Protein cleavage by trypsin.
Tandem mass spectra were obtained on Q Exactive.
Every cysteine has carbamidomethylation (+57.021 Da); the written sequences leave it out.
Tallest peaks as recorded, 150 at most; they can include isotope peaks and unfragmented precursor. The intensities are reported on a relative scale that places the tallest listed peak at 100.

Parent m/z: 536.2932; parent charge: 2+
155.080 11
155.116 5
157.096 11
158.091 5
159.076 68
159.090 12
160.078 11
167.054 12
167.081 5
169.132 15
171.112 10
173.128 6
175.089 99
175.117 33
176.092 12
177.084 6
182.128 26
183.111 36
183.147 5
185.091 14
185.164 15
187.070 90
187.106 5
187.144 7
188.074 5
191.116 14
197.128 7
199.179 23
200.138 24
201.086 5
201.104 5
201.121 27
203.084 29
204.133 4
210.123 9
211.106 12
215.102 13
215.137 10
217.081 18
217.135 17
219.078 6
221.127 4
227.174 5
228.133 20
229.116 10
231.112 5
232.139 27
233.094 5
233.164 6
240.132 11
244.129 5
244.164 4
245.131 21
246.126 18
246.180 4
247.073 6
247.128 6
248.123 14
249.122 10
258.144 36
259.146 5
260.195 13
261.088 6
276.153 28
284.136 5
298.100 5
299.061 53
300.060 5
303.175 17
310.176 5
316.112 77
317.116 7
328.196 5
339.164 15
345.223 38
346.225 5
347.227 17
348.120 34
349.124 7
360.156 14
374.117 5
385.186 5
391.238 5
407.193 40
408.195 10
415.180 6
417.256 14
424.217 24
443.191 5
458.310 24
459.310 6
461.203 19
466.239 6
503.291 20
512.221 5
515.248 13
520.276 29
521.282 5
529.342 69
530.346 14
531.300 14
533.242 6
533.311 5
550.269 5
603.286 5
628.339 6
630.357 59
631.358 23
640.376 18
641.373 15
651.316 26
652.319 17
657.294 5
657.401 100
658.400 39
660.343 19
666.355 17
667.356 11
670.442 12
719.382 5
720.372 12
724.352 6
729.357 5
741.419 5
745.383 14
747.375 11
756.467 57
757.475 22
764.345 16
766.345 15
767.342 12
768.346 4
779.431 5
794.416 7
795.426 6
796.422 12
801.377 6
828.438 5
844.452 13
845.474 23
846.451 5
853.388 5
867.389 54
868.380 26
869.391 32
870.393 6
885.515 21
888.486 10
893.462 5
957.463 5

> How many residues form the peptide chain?
Residue count: 10.

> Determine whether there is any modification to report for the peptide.
The answer is no.

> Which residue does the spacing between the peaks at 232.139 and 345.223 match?
Subtraction gives 113.084, which matches the residue mass of leucine or isoleucine (L/I) (113.084).

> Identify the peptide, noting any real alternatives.
DAEVQAILGR 0.99

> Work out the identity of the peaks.
158.091 [y1-NH3] | 159.076 [a2] | 160.078 [a2 isotope] | 175.117 [y1] | 187.070 [b2] | 188.074 [b2 isotope] | 232.139 [y2] | 298.100 [b3-H2O] | 316.112 [b3] | 317.116 [b3 isotope] | 328.196 [y3-NH3] | 345.223 [y3] | 346.225 [y3 isotope] | 415.180 [b4] | 458.310 [y4] | 459.310 [y4 isotope] | 529.342 [y5] | 530.346 [y5 isotope] | 640.376 [y6-NH3] | 641.373 [y6-NH3 isotope] | 657.401 [y6] | 658.400 [y6 isotope] | 756.467 [y7] | 757.475 [y7 isotope] | 885.515 [y8]